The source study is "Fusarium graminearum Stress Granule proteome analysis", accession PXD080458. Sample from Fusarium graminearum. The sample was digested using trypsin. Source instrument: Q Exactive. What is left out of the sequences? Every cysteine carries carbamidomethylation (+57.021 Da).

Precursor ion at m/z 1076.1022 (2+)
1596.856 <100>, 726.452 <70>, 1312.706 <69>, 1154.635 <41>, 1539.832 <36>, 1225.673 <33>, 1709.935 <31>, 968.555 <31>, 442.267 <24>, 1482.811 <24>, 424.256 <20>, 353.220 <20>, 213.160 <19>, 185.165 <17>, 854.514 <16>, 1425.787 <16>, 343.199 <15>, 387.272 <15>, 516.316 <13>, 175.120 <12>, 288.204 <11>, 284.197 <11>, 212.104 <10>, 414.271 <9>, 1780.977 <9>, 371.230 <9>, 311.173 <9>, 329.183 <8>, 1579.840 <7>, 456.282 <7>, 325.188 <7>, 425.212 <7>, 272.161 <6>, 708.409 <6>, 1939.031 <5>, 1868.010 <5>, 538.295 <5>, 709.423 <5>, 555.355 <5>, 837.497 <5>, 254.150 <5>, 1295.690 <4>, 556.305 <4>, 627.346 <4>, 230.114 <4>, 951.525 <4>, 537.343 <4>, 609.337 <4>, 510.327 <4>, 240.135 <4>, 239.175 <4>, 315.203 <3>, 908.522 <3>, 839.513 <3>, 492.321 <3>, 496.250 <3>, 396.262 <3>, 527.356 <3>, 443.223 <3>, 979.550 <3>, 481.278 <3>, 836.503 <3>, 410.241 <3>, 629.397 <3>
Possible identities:
1) VIASALGGGLSAWNQPIEVIR [0.99]
Mods: none
Elemental formula: C97H159N27O28
Matched intensity: 89%
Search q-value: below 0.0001
Protein match: Uncharacterized protein (FUG_LOCUS580702, A0A2H3FWL2)
Residues: 222-242
Measured neutral mass: 2150.190 Da
Residues the ladder does not order: V1-I2
Ion assignments:
175.120  y1+
185.165  a2+
212.104  ASA-H2O internal
213.160  b2+
230.114  ASA internal
254.150  IAS-H2O internal
272.161  IAS internal
284.197  b3+
288.204  y2+
329.183  SALG internal
343.199  IASA internal
353.220  b4-H2O+
371.230  b4+
387.272  y3+
414.271  a5+
424.256  b5-H2O+
442.267  b5+
516.316  y4+
527.356  a6+
537.343  b6-H2O+
555.355  b6+
629.397  y5+
708.409  b9-H2O+
709.423  y6-NH3+
726.452  y6+
836.503  y7-H2O+
854.514  y7+
908.522  b11-H2O+
951.525  y8-NH3+
968.555  y8+
1154.635  y9+
1225.673  y10+
1312.706  y11+
1425.787  y12+
1482.811  y13+
1539.832  y14+
1579.840  y15-NH3+
1596.856  y15+
1709.935  y16+
1780.977  y17+
1868.010  y18+
1939.031  y19+